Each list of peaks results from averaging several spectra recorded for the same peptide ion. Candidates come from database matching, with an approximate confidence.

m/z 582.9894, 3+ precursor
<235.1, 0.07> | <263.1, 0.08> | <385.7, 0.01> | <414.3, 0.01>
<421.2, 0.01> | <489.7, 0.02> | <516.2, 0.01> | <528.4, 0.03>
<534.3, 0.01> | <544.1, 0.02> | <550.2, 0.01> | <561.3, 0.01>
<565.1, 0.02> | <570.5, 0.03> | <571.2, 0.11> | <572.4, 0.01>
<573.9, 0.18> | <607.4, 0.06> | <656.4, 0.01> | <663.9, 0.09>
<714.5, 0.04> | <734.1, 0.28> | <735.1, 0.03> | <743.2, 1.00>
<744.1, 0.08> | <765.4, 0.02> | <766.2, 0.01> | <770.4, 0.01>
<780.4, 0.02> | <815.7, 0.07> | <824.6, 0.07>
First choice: VYGTIKPAFNQNPVAK, high
Mods: none
Matched intensity: 71%
Backbone bonds with an ion: 6 of 15
Protein's organism: Rattus norvegicus
Residues whose order the peaks leave open: K6-Q11, N12-K16
Fragment assignments: 743.2 [y14^2], 734.1 [y14-H2O^2], 663.9 [y12^2], 263.1 [b2], 235.1 [a2], 824.6 [y15^2], 607.4 [y11^2], 714.5 [y13^2], 528.4 [y5]

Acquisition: The sample was obtained from Rattus norvegicus. Fragmented by CID. Expect fragment mass errors of up to 0.5 m/z.